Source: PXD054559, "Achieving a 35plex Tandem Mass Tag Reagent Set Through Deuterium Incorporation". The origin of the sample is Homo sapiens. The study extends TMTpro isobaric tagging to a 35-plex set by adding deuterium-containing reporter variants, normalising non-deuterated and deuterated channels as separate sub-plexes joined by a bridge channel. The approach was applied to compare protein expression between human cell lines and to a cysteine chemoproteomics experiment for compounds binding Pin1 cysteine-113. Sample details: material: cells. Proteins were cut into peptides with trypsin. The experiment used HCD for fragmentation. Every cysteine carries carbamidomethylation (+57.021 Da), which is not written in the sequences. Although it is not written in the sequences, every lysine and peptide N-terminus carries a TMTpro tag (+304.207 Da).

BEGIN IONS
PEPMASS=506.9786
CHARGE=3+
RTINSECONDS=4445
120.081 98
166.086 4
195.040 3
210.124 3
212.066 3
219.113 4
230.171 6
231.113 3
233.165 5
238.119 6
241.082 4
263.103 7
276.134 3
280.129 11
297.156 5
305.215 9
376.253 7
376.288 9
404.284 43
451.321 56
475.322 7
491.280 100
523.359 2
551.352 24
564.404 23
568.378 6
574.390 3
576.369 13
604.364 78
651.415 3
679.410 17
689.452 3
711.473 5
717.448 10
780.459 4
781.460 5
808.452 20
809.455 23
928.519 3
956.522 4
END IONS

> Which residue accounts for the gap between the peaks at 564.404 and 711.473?
Difference 147.069, in line with phenylalanine (F) (residue mass 147.068).

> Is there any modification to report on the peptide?
No reportable modification.

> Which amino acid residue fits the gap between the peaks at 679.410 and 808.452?
A gap of 129.042 fits glutamate (E), residue mass 129.043.

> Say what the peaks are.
[(120.081, "Imm-F"), (276.134, "FQ internal"), (305.215, "whole tag"), (376.288, "a(1)"), (404.284, "b(1)"), (451.321, "y(1)"), (523.359, "a(2)"), (551.352, "b(2)"), (564.404, "y(2)"), (651.415, "a(3)"), (679.410, "b(3)"), (711.473, "y(3)"), (780.459, "a(4)"), (808.452, "b(4)")]

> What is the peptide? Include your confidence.
VFQEFIK - high, 99%